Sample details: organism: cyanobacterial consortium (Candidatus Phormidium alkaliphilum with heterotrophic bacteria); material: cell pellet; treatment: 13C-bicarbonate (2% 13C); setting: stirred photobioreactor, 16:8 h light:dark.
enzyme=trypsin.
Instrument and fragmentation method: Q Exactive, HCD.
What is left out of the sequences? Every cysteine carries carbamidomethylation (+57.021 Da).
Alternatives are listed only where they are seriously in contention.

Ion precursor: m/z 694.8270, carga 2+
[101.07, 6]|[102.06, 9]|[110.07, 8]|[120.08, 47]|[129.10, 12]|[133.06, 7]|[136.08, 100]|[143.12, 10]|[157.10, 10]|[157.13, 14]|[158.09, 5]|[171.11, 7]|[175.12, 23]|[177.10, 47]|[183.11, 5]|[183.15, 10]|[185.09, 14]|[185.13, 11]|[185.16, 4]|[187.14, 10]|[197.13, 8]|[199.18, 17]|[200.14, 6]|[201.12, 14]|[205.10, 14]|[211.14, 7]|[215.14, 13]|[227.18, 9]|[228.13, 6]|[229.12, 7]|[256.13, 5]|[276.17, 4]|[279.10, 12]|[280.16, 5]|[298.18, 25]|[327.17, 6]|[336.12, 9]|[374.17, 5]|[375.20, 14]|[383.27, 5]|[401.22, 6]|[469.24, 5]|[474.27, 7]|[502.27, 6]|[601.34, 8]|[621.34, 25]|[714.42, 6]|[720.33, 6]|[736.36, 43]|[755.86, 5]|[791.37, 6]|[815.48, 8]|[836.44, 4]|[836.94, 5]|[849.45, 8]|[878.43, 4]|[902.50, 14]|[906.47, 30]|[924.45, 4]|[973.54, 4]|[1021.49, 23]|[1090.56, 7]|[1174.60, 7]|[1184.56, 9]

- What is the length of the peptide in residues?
  12 residues in total.

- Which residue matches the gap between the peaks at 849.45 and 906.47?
  A gap of 57.02 fits glycine (G), residue mass 57.02.

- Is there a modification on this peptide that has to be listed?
  No modifications to list.

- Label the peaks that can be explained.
  375.20 = y3, 474.27 = y4, 621.34 = y5, 736.36 = y6, 849.45 = y7, 906.47 = y8, 1021.49 = y9, 1184.56 = y10, 205.10 = b2, 177.10 = a2, 143.12 = internal-GI-CO, 171.11 = internal-GI, 201.12 = internal-ID-CO, 229.12 = internal-ID, 279.10 = internal-YD, 336.12 = internal-YDG, 102.06 = immonium E, 120.08 = immonium F, 136.08 = immonium Y

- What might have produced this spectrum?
  GFYDGIDFVRAE
Confidence: 0.99

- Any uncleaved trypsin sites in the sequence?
  Yes; the enzyme missed 1, after R10.

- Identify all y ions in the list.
  y3, y4, y5, y6, y7, y8, y9 and y10.

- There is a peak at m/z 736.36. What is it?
  Identity of m/z 736.36: y6 - the last 6 residues (DFVRAE), charge 1+.

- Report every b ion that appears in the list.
  b2.